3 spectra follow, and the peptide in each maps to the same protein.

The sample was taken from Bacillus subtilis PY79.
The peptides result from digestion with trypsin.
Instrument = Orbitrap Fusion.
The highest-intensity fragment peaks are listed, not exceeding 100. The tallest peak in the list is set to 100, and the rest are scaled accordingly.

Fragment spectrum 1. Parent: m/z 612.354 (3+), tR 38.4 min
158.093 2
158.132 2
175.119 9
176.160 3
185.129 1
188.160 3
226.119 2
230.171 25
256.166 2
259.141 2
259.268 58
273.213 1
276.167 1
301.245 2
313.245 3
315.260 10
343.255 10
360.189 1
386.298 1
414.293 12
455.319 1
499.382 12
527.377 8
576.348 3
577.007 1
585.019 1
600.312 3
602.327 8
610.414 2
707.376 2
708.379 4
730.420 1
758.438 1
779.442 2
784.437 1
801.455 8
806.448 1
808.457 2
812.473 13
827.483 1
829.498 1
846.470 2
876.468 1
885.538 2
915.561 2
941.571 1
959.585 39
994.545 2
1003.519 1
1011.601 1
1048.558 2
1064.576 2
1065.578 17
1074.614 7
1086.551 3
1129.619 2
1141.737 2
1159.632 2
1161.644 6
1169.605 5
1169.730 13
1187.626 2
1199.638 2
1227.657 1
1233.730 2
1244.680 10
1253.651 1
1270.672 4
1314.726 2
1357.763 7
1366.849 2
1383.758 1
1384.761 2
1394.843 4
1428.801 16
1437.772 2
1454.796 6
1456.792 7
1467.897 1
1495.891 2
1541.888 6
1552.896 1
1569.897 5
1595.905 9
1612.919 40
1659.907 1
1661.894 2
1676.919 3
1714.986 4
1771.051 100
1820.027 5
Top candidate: [+229.1629]-IAIM[+15.9949]SDK[+229.1629]PQTTR 99%
Peaks accounted for: 175.119 y1; 276.167 y2; 602.327 y5; 959.585 y6; 1074.614 y7; 1161.644 y8; 343.255 b1; 414.293 b2; 527.377 b3; 876.468 b6; 1233.730 b7; 158.093 y1-NH3; 259.141 y2-NH3; 360.189 y3-NH3; 941.571 y6-H2O; 1244.680 y9-CH4SO; 1357.763 y10-CH4SO; 1428.801 y11-CH4SO; 610.414 b4-CH4SO; 812.473 b6-CH4SO; 1169.730 b7-CH4SO; 1394.843 b9-CH4SO; 1495.891 b10-CH4SO; 1541.888 b10-H2O; 315.260 a1; 386.298 a2; 499.382 a3; 230.171 cleaved tag

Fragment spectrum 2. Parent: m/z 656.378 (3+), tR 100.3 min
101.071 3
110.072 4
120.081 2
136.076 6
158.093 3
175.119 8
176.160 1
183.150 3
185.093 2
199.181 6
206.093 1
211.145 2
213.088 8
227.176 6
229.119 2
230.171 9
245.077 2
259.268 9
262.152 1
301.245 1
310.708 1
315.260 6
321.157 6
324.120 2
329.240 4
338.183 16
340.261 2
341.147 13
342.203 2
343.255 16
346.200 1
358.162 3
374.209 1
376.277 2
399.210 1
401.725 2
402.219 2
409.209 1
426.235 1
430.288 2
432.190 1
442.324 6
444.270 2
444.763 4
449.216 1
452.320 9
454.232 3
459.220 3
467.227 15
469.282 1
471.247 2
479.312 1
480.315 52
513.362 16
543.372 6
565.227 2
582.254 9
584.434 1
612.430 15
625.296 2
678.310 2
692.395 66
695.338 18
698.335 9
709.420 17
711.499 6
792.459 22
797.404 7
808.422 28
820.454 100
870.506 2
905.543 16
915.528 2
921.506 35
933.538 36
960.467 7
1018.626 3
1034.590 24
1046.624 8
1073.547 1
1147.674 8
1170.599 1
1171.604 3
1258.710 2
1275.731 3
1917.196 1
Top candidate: [+229.1629]-IHPDQLLLLIDEYR 99%
Peaks accounted for: 175.119 y1; 338.183 y2; 467.227 y3; 582.254 y4; 695.338 y5; 808.422 y6; 921.506 y7; 1034.590 y8; 1147.674 y9; 1275.731 y10; 343.255 b1; 480.315 b2; 692.395 b4; 820.454 b5; 933.538 b6; 1046.624 b7; 158.093 y1-NH3; 321.157 y2-NH3; 449.216 y3-H2O; 565.227 y4-NH3; 678.310 y5-NH3; 1258.710 y10-NH3; 401.725 b5-H2O++; 402.219 b5-NH3++; 915.528 b6-H2O; 315.260 a1; 452.320 a2; 792.459 a5; 905.543 a6; 1018.626 a7; 185.093 int. PD-CO; 199.181 int. LL-CO; 213.088 int. PD; 227.176 int. LL; 229.119 int. ID; 245.077 int. DE; 340.261 int. LLL; 341.147 int. PDQ; 342.203 int. LID; 358.162 int. IDE; 454.232 int. PDQL; 471.247 int. LIDE; 101.071 imm. Q; 110.072 imm. H; 136.076 imm. Y; 230.171 cleaved tag

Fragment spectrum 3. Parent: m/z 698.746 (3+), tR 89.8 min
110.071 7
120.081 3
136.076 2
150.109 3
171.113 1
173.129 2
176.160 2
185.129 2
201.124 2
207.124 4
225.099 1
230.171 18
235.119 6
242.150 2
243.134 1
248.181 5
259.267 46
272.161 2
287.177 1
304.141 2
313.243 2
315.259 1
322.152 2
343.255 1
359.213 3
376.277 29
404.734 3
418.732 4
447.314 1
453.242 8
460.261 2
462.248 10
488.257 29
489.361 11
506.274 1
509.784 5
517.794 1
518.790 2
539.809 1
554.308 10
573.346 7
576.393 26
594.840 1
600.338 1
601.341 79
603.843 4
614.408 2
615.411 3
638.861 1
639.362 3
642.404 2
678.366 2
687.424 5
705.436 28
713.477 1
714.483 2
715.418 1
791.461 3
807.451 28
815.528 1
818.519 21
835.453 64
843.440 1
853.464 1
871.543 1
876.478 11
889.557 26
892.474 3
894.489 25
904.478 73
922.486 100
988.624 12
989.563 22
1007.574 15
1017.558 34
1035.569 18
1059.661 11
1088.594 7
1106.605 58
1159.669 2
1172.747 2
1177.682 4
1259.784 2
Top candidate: [+229.1629]-EEIPHSIAVAIESIK[+229.1629] 99%
Peaks accounted for: 376.277 y1; 489.361 y2; 576.393 y3; 705.436 y4; 818.519 y5; 889.557 y6; 988.624 y7; 1059.661 y8; 1172.747 y9; 1259.784 y10; 359.213 b1; 488.257 b2; 601.341 b3; 835.453 b5; 922.486 b6; 1035.569 b7; 1106.605 b8; 638.861 b10++; 687.424 y4-H2O; 871.543 y6-H2O; 904.478 b6-H2O; 1017.558 b7-H2O; 1088.594 b8-H2O; 460.261 a2; 573.346 a3; 894.489 a6; 1007.574 a7; 171.113 int. AV; 173.129 int. SI-CO; 185.129 int. IA; 201.124 int. SI; 207.124 int. PH-CO; 225.099 int. HS; 235.119 int. PH; 242.150 int. AVA; 243.134 int. EI; 272.161 int. SIA; 304.141 int. PHS-H2O; 322.152 int. PHS; 506.274 int. PHSIA; 110.071 imm. H; 230.171 cleaved tag

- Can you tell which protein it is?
  GTPase Era (era, P42182).

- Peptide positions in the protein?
  IAIMSDKPQTTR (33-44), IHPDQLLLLIDEYR (129-142), EEIPHSIAVAIESIK (207-221).

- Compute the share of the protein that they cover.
  41 of 301 residues covered (14%).